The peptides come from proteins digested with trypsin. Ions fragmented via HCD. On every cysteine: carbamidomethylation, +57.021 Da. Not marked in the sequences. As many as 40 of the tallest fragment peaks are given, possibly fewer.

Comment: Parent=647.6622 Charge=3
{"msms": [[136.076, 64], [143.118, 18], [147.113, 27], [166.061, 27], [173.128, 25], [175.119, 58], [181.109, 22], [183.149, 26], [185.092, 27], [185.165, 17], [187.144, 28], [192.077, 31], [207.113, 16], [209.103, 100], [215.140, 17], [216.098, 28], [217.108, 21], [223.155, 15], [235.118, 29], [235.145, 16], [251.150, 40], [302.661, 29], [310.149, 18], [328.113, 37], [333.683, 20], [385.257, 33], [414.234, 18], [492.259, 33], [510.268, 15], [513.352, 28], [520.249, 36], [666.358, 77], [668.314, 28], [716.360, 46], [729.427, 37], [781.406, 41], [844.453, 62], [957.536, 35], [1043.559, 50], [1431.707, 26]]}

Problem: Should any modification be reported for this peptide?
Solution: No, none.

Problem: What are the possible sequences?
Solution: AHTTVPDDFLDSEKPIR
Conf.: 99%

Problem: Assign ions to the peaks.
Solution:
- 175.119: y1
- 181.109: a2
- 209.103: b2
- 310.149: b3
- 328.113: PDD internal
- 385.257: y3
- 492.259: b5-18
- 510.268: b5
- 513.352: y4
- 716.360: y12^2
- 729.427: y6
- 844.453: y7
- 957.536: y8
- 1431.707: y12

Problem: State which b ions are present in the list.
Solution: b2, b3 and b5.

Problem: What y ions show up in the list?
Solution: y1, y3, y4, y6, y7, y8 and y12.

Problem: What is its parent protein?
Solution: Suppressor of hairy wing (EmuJ_000395300, A0A068XWN1), residues 109 to 125.

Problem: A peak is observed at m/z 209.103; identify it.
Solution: m/z 209.103, ion b2, the first 2 residues (AH), charge 1+.